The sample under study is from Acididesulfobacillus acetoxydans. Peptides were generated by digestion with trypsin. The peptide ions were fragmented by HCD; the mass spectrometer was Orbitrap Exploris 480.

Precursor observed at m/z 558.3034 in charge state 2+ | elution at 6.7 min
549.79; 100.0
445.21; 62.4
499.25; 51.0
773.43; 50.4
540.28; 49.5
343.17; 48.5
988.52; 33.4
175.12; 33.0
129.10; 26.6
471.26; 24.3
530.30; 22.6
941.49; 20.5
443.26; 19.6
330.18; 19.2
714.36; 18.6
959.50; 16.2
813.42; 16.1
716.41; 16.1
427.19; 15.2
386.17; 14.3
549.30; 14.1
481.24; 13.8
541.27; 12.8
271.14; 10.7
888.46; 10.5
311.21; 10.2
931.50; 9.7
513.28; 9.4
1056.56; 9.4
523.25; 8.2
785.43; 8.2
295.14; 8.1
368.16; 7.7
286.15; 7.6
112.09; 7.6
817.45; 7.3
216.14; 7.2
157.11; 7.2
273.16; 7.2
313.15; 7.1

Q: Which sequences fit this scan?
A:
1. RADGISNVQR	confident, 99%

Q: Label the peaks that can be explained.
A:
* 112.09 = immonium R-NH3
* 157.11 = y1-H2O
* 175.12 = y1
* 286.15 = y2-NH3
* 343.17 = b3
* 513.28 = b5
* 549.30 = prec-H2O++
* 549.79 = prec-NH3++
* 714.36 = b7
* 716.41 = y6
* 773.43 = y7
* 785.43 = a8
* 813.42 = b8
* 888.46 = y8
* 941.49 = b9
* 959.50 = y9

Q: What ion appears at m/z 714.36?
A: The peak at m/z 714.36 comes from b7, that is, the first 7 residues (RADGISN), charge 1+.

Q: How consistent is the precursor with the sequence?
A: The calculated m/z is 558.2994, so the error is +7.1 ppm.

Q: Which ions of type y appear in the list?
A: y1, y6, y7, y8 and y9.

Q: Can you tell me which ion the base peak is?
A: The signal at m/z 549.79 is annotated prec-NH3++: the whole peptide after loss of ammonia.